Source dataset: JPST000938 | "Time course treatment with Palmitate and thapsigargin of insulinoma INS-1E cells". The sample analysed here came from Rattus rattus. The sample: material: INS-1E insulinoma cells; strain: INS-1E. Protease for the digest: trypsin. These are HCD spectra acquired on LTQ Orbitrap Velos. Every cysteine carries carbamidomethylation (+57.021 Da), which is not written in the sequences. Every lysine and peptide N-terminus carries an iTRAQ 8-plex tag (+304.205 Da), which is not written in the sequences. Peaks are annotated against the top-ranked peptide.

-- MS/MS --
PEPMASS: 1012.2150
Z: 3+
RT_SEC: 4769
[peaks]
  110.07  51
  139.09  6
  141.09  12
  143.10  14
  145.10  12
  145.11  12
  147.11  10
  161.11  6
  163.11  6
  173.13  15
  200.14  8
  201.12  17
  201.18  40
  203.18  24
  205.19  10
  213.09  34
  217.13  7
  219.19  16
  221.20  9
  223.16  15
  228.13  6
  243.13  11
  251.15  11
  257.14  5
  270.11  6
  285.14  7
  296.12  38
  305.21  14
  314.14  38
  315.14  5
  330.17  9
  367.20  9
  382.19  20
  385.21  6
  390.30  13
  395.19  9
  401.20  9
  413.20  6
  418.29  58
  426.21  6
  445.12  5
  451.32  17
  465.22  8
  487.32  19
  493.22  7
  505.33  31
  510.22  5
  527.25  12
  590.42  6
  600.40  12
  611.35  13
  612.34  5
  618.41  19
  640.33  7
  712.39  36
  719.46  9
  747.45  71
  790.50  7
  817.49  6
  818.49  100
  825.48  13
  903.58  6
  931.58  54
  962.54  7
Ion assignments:
818.49 b5
747.45 b4
418.29 b1
931.58 b6
110.07 imm. H
296.12 int. PDT-H2O
314.14 int. PDT
712.39 y3
213.09 int. PD
505.33 b2
382.19 int. PFH
618.41 b3
487.32 b2-H2O
451.32 y1
201.12 int. SL
173.13 int. SL-CO
223.16 int. HI-CO
305.21 cleaved tag
825.48 y4
611.35 y2
390.30 a1
600.40 b3-H2O
527.25 int. PDTVN
251.15 int. HI
243.13 int. LE
330.17 int. SLE
719.46 a4
401.20 int. SLEA
200.14 int. NL-CO
285.14 int. FH
790.50 a5
640.33 int. PDTVNL
962.54 y5
903.58 a6
590.42 a3
228.13 int. NL
413.20 int. PDTV
257.14 int. FH-CO
612.34 y2 M+1
315.14 int. PDT M+1
Call: LSLEAIPDTVNLEEPFHITCK, 99%
PTMs: only the fixed ones
Elemental formula: C122[13C]14H220N32[15N]2O41S
Calculated mass: 3033.6306 Da
Mass error: -2.5 ppm
Matched intensity: 77%
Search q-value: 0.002
Order not fixed by the main ion series: P7-F16